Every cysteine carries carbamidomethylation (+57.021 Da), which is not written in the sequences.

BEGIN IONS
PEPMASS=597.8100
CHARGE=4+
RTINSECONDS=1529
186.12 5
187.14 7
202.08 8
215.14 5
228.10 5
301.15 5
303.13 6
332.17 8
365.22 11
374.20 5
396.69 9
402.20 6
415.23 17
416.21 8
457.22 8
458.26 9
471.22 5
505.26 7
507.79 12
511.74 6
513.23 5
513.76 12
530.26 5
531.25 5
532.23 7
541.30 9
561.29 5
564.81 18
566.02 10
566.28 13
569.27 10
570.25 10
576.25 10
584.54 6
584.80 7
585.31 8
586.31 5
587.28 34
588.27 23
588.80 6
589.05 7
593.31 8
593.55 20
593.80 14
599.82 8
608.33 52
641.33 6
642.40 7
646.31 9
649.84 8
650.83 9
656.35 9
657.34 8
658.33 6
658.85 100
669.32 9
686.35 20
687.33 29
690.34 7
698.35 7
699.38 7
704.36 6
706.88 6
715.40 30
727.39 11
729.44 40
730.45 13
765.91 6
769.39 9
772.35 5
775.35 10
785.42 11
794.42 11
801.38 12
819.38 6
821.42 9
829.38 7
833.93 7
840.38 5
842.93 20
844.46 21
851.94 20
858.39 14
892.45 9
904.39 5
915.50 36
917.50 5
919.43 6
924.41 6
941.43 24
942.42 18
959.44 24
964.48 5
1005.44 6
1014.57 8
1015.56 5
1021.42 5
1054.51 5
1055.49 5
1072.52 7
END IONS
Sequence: KGTENGVN(+0.98)GTLTSNVADSPRNKK [confident, 99%]
Modified residues: deamidation on N8; Elemental formula: C97H166N32O38; Precursor error: +2.8 ppm; Bond coverage: 16 of 22; Species: Homo sapiens; Observed mass: 2387.211 Da; Residues the ladder does not order: K1-G2, T3-E4, P19-K23
What each peak is:
m/z 658.85: y12^2
m/z 608.33: y11^2
m/z 729.44: y6
m/z 915.50: y8
m/z 587.28: b6
m/z 715.40: y13^2
m/z 959.44: b10
m/z 941.43: b10-H2O
m/z 844.46: y7
m/z 686.35: b7
m/z 593.55: prec-NH3^4
m/z 851.94: y16^2
m/z 842.93: y16-H2O^2
m/z 564.81: y10^2
m/z 942.42: b10-NH3
m/z 858.39: b9
m/z 593.80: prec-NH3^4 13C
m/z 801.38: b8
m/z 507.79: y9^2
m/z 785.42: y15-H2O^2
m/z 365.22: y6^2
m/z 794.42: y15^2
m/z 570.25: b6-NH3
m/z 569.27: b6-H2O
m/z 458.26: y8^2
m/z 669.32: b7-NH3
m/z 599.82: y11-NH3^2
m/z 1014.57: y9
m/z 416.21: b4
m/z 593.31: prec-H2O^4
m/z 202.08: internal SN
m/z 649.84: y12-H2O^2
m/z 187.14: internal TL-CO
m/z 1072.52: b11
m/z 642.40: y5
m/z 765.91: y14^2
m/z 658.33: y19^3
m/z 303.13: internal TSN
m/z 402.20: internal TSNV
m/z 706.88: y13-NH3^2
m/z 513.23: b5-NH3
m/z 301.15: internal SNV
m/z 186.12: b2
m/z 1055.49: b11-NH3
m/z 215.14: internal TL
m/z 530.26: b5
m/z 471.22: b10-H2O^2
m/z 840.38: b9-H2O
m/z 1054.51: b11-H2O

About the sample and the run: Sample origin: Homo sapiens. Sample conditions: strain: U2OS; treatment: hydroxyurea; time: 24 h; extract: His10-SUMO-2 conjugate purification (denaturing). For digestion, trypsin was used. Ion dissociation was performed by HCD.